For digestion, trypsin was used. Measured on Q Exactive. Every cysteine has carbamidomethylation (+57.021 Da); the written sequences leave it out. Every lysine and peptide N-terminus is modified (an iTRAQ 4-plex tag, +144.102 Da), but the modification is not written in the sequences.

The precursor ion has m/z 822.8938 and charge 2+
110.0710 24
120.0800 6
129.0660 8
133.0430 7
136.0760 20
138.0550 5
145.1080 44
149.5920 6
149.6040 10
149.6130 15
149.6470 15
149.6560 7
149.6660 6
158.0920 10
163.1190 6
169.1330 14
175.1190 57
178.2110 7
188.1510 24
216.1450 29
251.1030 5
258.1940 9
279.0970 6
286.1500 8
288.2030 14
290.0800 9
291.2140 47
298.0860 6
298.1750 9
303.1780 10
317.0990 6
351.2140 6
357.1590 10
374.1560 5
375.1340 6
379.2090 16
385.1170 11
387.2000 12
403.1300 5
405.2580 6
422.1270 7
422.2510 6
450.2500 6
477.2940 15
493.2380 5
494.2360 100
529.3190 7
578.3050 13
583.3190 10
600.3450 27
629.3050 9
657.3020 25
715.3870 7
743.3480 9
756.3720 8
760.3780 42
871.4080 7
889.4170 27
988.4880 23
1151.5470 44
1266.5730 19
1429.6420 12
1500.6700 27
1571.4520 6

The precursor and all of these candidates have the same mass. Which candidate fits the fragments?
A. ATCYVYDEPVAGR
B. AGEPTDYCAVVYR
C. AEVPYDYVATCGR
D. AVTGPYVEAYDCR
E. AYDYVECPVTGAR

E
Matched fragment ions of the b and y series: 4 for A, 3 for B, 3 for C, 3 for D and 14 for E.

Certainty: 0.99
Labelled peaks:
175.1190: y1
303.1780: y3
600.3450: y6
760.3780: y7
889.4170: y8
988.4880: y9
1151.5470: y10
1266.5730: y11
1429.6420: y12
216.1450: b1
379.2090: b2
494.2360: b3
657.3020: b4
756.3720: b5
158.0920: y1-NH3
286.1500: y3-NH3
387.2000: y4-NH3
583.3190: y6-NH3
743.3480: y7-NH3
871.4080: y8-H2O
188.1510: a1
351.2140: a2
629.3050: a4
129.0660: int GA
251.1030: int YD-CO
279.0970: int YD
290.0800: int EC
298.1750: int PVT
357.1590: int CPV
133.0430: Imm-C(cam)
136.0760: Imm-Y
145.1080: intact tag